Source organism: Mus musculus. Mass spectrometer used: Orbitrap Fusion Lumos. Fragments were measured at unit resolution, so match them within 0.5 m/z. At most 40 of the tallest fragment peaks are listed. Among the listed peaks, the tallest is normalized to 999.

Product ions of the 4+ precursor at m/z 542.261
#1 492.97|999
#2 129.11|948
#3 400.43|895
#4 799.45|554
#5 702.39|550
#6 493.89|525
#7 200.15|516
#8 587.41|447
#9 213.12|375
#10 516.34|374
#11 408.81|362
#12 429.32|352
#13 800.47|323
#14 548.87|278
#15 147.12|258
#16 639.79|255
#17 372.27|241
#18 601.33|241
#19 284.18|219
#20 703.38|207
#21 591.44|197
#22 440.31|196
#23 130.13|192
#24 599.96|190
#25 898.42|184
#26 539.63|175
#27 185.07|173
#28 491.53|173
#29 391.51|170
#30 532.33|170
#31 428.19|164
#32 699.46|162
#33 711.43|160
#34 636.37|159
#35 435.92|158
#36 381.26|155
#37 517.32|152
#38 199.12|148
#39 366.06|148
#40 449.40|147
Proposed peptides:
#1 AKPS(ph)PEHAPTISAPDASGPQK [high]
Matched intensity: 63% | Protein's organism: Mus musculus
Peak annotations:
#1 492.97|999 <y15³⁺>
#2 129.11|948 <y1-H2O>
#3 400.43|895 <y8²⁺ or b12-H3PO4³⁺>
#4 799.45|554 <y8>
#5 702.39|550 <y7>
#6 493.89|525 <none>
#7 200.15|516 <b2>
#8 587.41|447 <y6>
#9 213.12|375 <none>
#10 516.34|374 <y5>
#11 408.81|362 <none>
#12 429.32|352 <y4>
#13 800.47|323 <y8 iso1>
#14 548.87|278 <b10²⁺>
#15 147.12|258 <y1>
#16 639.79|255 <none>
#17 372.27|241 <y3>
#18 601.33|241 <none>
#19 284.18|219 <none>
#20 703.38|207 <y7 iso1>
#21 591.44|197 <none>
#22 440.31|196 <none>
#23 130.13|192 <none>
#24 599.96|190 <b12-H3PO4²⁺>
#25 898.42|184 <b8>
#26 539.63|175 <none>
#27 185.07|173 <none>
#28 491.53|173 <none>
#29 391.51|170 <none>
#30 532.33|170 <none>
#31 428.19|164 <none>
#32 699.46|162 <none>
#33 711.43|160 <none>
#34 636.37|159 <none>
#35 435.92|158 <y9²⁺>
#36 381.26|155 <none>
#37 517.32|152 <y5 iso1>
#38 199.12|148 <none>
#39 366.06|148 <none>
#40 449.40|147 <b9-H3PO4²⁺>